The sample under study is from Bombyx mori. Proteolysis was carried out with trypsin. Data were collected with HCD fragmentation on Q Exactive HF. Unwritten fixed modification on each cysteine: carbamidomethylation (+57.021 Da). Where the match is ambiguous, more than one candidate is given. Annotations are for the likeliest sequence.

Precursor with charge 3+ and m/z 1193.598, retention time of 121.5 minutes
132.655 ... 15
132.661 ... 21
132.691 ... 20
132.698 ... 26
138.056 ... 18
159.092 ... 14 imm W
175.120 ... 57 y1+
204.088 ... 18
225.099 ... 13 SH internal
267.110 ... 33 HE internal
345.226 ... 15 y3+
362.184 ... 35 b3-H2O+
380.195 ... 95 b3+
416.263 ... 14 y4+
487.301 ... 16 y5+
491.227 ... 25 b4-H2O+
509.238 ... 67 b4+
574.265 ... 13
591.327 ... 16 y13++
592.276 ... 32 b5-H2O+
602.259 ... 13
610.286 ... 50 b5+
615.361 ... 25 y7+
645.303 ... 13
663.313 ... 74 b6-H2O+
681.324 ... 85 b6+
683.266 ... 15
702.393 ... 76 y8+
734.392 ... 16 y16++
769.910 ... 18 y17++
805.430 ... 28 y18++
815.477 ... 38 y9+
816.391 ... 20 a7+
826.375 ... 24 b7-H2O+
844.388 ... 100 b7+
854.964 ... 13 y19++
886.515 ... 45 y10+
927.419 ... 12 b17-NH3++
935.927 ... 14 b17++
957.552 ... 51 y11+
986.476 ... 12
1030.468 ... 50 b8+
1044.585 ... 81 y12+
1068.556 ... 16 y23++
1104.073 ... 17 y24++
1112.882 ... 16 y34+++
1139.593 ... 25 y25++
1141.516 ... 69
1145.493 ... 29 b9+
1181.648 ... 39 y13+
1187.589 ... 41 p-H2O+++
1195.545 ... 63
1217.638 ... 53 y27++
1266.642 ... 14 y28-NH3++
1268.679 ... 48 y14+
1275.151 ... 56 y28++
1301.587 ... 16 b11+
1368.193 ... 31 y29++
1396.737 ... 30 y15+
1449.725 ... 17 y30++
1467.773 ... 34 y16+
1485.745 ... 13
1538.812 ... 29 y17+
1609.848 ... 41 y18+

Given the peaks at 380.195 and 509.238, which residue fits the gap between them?
The two peaks differ by 129.043; this matches glutamate (E), residue mass 129.043.

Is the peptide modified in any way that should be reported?
Yes, modified as follows: deamidation on N9.

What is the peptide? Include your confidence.
EIHETAYWN(deam)GVAANQNAVAAAQSHSAAISGAAAAVR, probability 99%